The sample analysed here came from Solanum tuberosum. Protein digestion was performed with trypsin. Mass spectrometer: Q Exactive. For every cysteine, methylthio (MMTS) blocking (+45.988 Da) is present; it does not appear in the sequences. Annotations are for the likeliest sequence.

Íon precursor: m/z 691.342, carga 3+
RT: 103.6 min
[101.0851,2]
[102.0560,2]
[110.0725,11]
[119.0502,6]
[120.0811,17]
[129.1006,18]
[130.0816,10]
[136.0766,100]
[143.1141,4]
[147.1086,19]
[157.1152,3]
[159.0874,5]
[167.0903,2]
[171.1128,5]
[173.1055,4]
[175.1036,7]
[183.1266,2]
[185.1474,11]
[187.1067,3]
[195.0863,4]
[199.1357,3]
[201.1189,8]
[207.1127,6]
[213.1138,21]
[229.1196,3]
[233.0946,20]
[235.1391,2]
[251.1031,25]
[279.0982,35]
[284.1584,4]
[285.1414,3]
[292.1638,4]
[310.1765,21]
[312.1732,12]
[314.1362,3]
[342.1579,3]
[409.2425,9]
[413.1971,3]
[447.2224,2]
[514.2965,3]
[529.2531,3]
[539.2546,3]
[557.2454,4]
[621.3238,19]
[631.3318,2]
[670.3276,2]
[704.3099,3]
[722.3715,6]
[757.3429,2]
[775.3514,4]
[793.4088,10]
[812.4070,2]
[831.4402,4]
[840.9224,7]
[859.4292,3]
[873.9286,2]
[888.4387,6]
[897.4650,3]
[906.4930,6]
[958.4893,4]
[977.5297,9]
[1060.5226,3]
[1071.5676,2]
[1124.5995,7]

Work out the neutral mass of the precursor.
M = (m/z − 1.00728) × 3 = 2071.004 Da.

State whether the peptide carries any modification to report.
None to report.

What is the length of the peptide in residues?
Residues: 19.

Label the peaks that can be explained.
310.18 is y2 +YK; 409.24 is y3 +V; 621.32 is y5 +PD; 722.37 is y6 +T; 793.41 is y7 +A; 906.49 is y8 +I; 977.53 is y9 +A; 1124.60 is y10 +F; 631.33 is y11++ +H; 812.41 is y15++; 840.92 is y16++ +G; 897.47 is y17++ +I; 279.10 is b2 +YD; 129.10 is y1-H2O; 292.16 is y2-H2O; 251.10 is a2; 171.11 is IG internal; 195.09 is GH internal; 229.12 is DI internal; 314.14 is TPD internal; 342.16 is FGH internal; 110.07 is immonium H; 120.08 is immonium F; 136.08 is immonium Y

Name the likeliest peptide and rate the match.
YDIGTGFGHFAIATPDVYK, 99%

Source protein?
Lactoylglutathione lyase (KY290_014724, A0ABQ7VS58), residues 157 to 175; number of other genes with the same peptide: 1.

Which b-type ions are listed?
b2.

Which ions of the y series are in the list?
y2, y3, y5, y6, y7, y8, y9, y10, y11, y15, y16 and y17.